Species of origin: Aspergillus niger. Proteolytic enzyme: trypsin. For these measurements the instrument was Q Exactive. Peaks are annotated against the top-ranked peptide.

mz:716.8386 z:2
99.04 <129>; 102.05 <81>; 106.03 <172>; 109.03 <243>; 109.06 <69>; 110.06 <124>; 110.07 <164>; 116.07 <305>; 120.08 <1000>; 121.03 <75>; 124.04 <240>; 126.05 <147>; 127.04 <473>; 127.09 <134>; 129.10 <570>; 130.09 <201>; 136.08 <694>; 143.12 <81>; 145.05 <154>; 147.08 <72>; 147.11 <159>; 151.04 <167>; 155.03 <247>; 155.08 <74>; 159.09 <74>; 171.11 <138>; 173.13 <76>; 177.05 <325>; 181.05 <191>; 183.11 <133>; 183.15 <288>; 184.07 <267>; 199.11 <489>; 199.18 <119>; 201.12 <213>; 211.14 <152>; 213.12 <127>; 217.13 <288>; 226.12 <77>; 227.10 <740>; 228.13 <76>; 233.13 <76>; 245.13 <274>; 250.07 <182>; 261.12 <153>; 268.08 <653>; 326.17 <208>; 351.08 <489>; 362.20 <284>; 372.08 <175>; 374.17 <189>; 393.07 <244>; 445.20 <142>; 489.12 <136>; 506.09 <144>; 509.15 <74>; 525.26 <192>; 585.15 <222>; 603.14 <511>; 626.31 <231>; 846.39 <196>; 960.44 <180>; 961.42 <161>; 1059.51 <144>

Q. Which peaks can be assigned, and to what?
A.
147.11 y1 +K
362.20 y4 +GSA
525.26 y5 +Y
626.31 y6 +T
846.39 y8 +GY
960.44 y9 +N
1059.51 y10 +V
245.13 b2 +FP
374.17 b3 +E
129.10 y1-H2O
130.09 y1-NH3
201.12 y2-NH3
217.13 a2
326.17 internal PEV
102.05 imm. E
120.08 imm. F
136.08 imm. Y

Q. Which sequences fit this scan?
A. FPEVNGYTYGSAK
Posterior probability: 99%

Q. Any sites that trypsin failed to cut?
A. Count: 0.

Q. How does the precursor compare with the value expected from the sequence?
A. m/z calculated: 716.8408. Resulting error: -3.1 ppm.

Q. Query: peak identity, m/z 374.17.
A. m/z 374.17 is identified as b3, representing the first 3 residues (FPE), charge 1+.